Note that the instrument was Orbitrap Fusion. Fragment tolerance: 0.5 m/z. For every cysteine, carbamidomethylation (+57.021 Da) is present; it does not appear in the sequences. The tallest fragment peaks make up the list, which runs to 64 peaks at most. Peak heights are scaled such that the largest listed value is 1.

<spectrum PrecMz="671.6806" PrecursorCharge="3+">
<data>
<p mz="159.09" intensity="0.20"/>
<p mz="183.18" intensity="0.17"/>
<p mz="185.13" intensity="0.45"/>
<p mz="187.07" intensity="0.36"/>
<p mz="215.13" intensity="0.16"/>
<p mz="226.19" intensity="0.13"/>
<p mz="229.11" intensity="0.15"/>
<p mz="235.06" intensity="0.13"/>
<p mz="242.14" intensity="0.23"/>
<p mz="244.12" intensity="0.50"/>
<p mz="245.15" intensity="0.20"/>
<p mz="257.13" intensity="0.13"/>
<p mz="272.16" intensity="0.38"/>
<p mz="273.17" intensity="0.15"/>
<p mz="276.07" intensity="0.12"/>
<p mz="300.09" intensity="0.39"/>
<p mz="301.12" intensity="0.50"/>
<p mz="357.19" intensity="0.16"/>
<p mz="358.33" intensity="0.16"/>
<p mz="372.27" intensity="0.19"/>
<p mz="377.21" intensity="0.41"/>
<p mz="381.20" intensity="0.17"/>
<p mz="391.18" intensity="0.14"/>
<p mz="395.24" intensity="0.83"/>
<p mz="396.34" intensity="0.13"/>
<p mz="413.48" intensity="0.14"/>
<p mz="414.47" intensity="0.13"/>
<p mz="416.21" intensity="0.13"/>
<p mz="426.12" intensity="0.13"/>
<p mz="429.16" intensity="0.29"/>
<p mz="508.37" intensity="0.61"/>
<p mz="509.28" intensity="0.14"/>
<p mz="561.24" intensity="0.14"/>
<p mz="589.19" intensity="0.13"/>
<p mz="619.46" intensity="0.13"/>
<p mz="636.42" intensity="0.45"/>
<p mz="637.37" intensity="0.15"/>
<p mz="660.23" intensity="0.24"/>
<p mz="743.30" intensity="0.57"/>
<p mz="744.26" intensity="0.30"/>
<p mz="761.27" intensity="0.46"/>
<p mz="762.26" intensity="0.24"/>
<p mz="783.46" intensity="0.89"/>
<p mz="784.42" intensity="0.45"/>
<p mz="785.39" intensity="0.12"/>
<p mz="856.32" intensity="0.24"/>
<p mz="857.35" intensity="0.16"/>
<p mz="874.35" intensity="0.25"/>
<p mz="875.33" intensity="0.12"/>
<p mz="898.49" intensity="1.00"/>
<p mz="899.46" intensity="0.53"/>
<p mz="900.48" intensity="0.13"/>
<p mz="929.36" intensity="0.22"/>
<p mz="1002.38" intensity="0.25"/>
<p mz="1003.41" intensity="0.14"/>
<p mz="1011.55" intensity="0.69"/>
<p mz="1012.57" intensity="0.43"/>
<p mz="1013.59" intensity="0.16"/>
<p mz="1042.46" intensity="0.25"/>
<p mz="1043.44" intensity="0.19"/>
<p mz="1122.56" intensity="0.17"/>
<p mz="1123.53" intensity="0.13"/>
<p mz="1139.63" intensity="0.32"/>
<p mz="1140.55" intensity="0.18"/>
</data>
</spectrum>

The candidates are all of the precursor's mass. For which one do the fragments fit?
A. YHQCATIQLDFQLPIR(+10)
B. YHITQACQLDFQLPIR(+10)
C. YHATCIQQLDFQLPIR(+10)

It is A, YHQCATIQLDFQLPIR(+10).

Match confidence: almost certain, 99%
Explained peaks: y7 898.49 | y6 783.46 | y3 395.24 | y8 1011.55 | y4 508.37 | b6-H2O 743.30 | y7+i 899.46 | b2 301.12 | b6 761.27 | y6+i 784.42 | y1 185.13 | y5 636.42 | y8+i 1012.57 | y3-H2O 377.21 | y9 1139.63 | b3 429.16 | b8 1002.38 | b7 874.35 | b6+i 762.26 | b5 660.23 | b7-H2O 856.32 | y9+i 1140.55 | b6(2+) 381.20 | y9-NH3 1122.56 | b3(2+) 215.13 | y5+i 637.37 | a4 or y9-H2O(2+) 561.24 | y4+i 509.28 | b8+i 1003.41 | y9-NH3+i 1123.53 | b4 589.19 | y3+i 396.34 | b7+i 875.33